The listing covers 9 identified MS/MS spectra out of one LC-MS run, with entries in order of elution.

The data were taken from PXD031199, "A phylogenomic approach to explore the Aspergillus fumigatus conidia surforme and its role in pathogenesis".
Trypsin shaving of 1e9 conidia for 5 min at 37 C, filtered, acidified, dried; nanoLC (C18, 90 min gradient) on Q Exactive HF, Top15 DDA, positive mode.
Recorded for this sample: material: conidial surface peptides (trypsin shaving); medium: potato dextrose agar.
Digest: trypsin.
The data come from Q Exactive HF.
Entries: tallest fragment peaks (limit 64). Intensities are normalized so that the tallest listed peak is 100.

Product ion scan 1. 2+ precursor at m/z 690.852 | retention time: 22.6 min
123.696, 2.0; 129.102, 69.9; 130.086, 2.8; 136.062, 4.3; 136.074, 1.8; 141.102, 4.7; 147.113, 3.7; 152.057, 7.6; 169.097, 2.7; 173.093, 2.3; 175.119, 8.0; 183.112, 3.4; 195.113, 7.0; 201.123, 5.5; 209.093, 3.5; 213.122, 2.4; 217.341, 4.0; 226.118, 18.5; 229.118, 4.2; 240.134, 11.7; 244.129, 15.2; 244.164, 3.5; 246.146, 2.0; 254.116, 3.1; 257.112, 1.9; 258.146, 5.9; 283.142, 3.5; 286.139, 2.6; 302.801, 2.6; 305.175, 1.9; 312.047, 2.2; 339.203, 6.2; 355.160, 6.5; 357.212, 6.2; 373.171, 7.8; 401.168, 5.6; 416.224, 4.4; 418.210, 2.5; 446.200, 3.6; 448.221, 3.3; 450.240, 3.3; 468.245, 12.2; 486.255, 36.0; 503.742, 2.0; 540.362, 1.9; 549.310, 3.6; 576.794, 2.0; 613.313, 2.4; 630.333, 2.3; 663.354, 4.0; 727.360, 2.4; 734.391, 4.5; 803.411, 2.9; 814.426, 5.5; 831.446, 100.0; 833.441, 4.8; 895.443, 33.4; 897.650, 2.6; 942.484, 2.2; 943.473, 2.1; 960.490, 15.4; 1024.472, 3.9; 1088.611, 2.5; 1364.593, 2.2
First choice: LDKEPANYKM[+15.9949]R [high, 99%]
Interpreted peaks: y1 at 175.119 | y4 at 613.313 | y5 at 727.360 | y7 at 895.443 | y7²⁺ at 448.221 | y9²⁺ at 576.794 | b2 at 229.118 | b3 at 357.212 | b4 at 486.255 | y4-CH4SO at 549.310 | y5-CH4SO at 663.354 | y6-CH4SO at 734.391 | y7-CH4SO at 831.446 | y7-CH4SO²⁺ at 416.224 | y8-CH4SO at 960.490 | y8-H2O²⁺ at 503.742 | b3-H2O at 339.203 | b4-H2O at 468.245 | a2 at 201.123 | internal PAN at 283.142 | internal DKE-H2O at 355.160 | internal DKE at 373.171 | internal PANY at 446.200 | imm Y at 136.074

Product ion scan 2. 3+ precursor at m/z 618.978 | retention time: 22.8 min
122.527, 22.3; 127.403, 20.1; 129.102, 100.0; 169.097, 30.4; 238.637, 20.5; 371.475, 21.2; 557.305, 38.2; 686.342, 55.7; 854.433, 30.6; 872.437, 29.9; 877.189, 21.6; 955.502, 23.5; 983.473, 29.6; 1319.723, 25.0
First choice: LARTDEPAEPAADDKQK [fairly high, 90%]
Interpreted peaks: y8 at 872.437 | b5 at 557.305 | b6 at 686.342 | b8 at 854.433 | b9 at 983.473 | y1-H2O at 129.102

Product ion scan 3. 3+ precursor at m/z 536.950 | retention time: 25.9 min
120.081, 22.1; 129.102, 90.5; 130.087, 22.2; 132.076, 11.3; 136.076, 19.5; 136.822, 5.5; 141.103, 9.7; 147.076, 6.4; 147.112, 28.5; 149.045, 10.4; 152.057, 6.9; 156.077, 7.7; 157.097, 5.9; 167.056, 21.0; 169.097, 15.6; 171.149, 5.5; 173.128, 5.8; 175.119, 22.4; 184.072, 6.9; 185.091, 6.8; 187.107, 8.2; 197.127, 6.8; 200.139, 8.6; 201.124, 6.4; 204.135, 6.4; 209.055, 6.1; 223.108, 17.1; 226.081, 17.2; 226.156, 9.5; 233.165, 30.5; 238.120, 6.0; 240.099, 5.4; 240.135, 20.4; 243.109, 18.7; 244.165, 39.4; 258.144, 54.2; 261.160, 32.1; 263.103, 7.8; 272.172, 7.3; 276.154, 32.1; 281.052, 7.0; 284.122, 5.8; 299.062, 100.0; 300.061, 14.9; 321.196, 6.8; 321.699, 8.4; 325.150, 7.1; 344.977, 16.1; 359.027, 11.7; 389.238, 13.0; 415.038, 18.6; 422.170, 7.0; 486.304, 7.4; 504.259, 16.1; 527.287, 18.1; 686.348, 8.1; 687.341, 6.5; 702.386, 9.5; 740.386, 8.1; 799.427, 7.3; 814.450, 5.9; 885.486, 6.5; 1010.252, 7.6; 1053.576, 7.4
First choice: NQVVDPAAKDAQGAPK [fairly high, 90%]
Interpreted peaks: y1 at 147.112 | y2 at 244.165 | y7 at 686.348 | y8 at 814.450 | y9 at 885.486 | y11 at 1053.576 | y11²⁺ at 527.287 | b2 at 243.109 | y1-H2O at 129.102 | y1-NH3 at 130.087 | y2-H2O at 226.156 | b2-NH3 at 226.081 | b3-NH3 at 325.150

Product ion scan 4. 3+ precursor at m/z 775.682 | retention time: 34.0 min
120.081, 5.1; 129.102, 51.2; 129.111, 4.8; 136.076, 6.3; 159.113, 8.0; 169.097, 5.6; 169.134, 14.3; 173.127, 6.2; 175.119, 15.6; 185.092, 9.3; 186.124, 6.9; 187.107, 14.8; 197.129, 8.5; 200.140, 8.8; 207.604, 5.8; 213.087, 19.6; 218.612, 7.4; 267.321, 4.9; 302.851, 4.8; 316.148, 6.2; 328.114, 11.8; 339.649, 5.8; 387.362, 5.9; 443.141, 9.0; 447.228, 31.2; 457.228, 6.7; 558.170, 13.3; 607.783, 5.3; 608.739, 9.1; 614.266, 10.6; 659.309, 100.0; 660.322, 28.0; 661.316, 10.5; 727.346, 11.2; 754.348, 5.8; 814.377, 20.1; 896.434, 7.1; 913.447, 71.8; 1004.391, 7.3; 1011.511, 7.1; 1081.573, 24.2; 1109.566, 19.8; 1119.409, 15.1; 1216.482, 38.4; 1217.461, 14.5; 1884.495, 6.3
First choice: VSINRNNDPVPDDDDPDANSR [fairly high, 90%]
Interpreted peaks: y1 at 175.119 | y4 at 447.228 | y6 at 659.309 | y9 at 1004.391 | y10 at 1119.409 | y11²⁺ at 608.739 | b2 at 187.107 | b8 at 913.447 | b8²⁺ at 457.228 | b10 at 1109.566 | b2-H2O at 169.097 | a2 at 159.113 | a10 at 1081.573 | internal PV-CO at 169.134 | internal DP-CO at 185.092 | internal PV at 197.129 | internal DP at 213.087 | internal PDD at 328.114 | internal PDDD at 443.141 | internal PDDDD at 558.170

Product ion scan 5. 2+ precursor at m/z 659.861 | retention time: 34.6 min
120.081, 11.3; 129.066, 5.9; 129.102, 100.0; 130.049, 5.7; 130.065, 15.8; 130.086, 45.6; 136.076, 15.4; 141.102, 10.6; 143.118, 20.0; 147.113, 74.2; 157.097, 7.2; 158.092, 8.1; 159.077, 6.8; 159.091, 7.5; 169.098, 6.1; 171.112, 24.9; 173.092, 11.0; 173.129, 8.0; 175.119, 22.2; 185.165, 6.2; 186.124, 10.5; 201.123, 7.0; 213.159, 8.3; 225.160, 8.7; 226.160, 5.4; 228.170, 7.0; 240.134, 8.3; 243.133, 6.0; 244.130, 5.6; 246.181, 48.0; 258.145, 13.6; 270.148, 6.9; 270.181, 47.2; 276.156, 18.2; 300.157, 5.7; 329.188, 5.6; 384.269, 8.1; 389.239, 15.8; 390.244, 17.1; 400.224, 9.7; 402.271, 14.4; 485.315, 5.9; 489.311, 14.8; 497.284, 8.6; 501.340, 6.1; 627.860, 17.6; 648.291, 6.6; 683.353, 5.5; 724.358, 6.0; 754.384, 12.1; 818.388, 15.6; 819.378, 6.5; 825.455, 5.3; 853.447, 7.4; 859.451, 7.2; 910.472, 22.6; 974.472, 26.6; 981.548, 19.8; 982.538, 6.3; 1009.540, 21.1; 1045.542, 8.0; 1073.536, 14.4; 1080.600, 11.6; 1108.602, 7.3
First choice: DM[+15.9949]RQTVAVGVVK [fairly high, 90%]
Interpreted peaks: y1 at 147.113 | y2 at 246.181 | y4 at 402.271 | y5 at 501.340 | b7 at 818.388 | b9 at 974.472 | b10 at 1073.536 | y1-H2O at 129.102 | y1-NH3 at 130.086 | y2-H2O at 228.170 | b7-CH4SO at 754.384 | b8-CH4SO at 853.447 | b9-CH4SO at 910.472 | b10-CH4SO at 1009.540 | a10 at 1045.542 | parent-CH4SO²⁺ at 627.860 | internal VAV at 270.181

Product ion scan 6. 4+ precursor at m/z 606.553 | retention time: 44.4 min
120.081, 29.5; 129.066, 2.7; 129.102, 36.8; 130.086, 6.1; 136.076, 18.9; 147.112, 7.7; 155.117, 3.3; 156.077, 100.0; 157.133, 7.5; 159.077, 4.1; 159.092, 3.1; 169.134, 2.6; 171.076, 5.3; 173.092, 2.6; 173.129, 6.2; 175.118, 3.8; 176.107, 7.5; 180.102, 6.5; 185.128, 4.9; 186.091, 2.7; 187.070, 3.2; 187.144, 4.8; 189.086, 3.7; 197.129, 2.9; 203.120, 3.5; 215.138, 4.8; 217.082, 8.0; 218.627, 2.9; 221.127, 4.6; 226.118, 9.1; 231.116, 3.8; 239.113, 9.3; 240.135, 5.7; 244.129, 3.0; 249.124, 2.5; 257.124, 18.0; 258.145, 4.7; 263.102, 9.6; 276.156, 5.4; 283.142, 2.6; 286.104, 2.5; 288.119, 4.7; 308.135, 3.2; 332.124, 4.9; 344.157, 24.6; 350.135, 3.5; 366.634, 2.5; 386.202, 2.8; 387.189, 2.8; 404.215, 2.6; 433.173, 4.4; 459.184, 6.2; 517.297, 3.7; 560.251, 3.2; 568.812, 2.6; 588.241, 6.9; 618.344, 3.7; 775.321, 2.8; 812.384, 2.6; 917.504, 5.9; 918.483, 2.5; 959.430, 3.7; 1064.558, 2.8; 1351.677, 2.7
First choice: LADKEGDTEITDAFGNKTIQEK [fairly high, 90%]
Interpreted peaks: y1 at 147.112 | y2 at 276.156 | y3 at 404.215 | y4 at 517.297 | y5 at 618.344 | y8 at 917.504 | y12 at 1351.677 | b2 at 185.128 | b9 at 959.430 | y1-H2O at 129.102 | y1-NH3 at 130.086 | y2-H2O at 258.145 | y3-H2O at 386.202 | y3-NH3 at 387.189 | b8-H2O at 812.384 | a2 at 157.133 | internal TDA at 288.119 | imm F at 120.081

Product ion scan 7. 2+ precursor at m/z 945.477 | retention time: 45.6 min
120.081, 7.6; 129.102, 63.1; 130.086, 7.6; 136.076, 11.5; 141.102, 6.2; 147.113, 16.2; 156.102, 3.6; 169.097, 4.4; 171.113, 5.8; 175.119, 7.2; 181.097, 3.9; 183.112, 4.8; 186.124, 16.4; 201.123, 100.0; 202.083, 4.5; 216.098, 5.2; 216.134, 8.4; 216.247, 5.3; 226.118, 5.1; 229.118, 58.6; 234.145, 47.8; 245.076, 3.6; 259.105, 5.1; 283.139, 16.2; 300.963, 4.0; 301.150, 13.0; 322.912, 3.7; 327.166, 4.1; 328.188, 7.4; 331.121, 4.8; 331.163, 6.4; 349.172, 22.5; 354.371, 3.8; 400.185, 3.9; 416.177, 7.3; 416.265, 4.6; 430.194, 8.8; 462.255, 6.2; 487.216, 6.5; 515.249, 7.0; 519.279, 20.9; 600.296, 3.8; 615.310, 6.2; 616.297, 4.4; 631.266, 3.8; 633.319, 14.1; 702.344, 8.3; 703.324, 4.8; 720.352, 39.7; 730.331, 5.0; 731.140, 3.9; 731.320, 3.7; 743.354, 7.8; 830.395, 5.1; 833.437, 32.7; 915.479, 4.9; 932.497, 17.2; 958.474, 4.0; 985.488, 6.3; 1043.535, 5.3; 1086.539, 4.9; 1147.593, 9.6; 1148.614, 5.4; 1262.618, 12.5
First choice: DIVDGKDSQVLSNGLDSK [high, 99%]
Interpreted peaks: y1 at 147.113 | y2 at 234.145 | y3 at 349.172 | y4 at 462.255 | y5 at 519.279 | y6 at 633.319 | y7 at 720.352 | y8 at 833.437 | y9 at 932.497 | y11 at 1147.593 | y12 at 1262.618 | b2 at 229.118 | b3 at 328.188 | b7 at 743.354 | b8 at 830.395 | y1-H2O at 129.102 | y1-NH3 at 130.086 | y2-H2O at 216.134 | y3-H2O at 331.163 | y6-H2O at 615.310 | y6-NH3 at 616.297 | y7-H2O at 702.344 | y7-NH3 at 703.324 | y9-NH3 at 915.479 | y10-NH3 at 1043.535 | a2 at 201.123 | internal GL at 171.113 | internal GK at 186.124 | internal SN at 202.083 | internal SQ at 216.098 | internal SNG at 259.105 | internal DGK at 301.150 | internal NGLD at 400.185 | internal DGKD at 416.177 | internal DSQV at 430.194

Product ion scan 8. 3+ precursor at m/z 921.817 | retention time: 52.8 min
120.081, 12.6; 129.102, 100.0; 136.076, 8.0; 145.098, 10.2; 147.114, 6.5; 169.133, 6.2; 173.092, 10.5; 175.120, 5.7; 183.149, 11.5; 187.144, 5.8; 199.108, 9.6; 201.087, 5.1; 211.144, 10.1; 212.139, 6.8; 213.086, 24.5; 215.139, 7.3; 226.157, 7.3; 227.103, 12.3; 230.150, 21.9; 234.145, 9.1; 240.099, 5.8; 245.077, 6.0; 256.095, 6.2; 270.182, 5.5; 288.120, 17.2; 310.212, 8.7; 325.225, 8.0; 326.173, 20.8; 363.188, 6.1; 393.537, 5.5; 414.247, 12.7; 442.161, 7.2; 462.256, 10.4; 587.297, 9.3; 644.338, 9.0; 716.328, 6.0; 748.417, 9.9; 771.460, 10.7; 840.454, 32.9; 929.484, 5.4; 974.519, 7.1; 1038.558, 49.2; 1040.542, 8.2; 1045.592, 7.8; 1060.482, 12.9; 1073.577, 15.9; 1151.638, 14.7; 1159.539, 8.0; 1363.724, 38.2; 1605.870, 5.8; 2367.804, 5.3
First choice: TKLEDEGSAEVKLPDLPTPVTEAPAR [fairly high, 90%]
Interpreted peaks: y1 at 175.120 | y4 at 414.247 | y6 at 644.338 | y8 at 840.454 | y10 at 1038.558 | y11 at 1151.638 | y13 at 1363.724 | b2 at 230.150 | b10 at 1060.482 | b11 at 1159.539 | y9-H2O²⁺ at 462.256 | b2-H2O at 212.139 | b3-H2O at 325.225 | internal SAE at 288.120 | internal LPD at 326.173

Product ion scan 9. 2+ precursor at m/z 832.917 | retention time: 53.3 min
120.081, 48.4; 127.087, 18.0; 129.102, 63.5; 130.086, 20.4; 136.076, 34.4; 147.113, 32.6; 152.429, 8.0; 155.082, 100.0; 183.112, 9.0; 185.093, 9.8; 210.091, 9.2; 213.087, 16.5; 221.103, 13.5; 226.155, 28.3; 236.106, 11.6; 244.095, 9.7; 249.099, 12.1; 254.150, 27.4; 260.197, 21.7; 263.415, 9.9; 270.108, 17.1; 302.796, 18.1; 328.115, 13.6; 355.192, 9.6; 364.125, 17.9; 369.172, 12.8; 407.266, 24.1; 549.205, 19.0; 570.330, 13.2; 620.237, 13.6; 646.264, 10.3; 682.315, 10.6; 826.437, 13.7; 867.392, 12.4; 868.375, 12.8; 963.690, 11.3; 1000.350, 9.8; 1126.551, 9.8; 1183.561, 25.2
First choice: IDPGVGGNEANAYFLK [fairly high, 90%]
Interpreted peaks: y1 at 147.113 | y2 at 260.197 | y3 at 407.266 | y4 at 570.330 | y7 at 826.437 | y10 at 1126.551 | y11 at 1183.561 | y1-H2O at 129.102 | y1-NH3 at 130.086 | internal PGV at 254.150 | internal DPG at 270.108 | imm F at 120.081 | imm Y at 136.076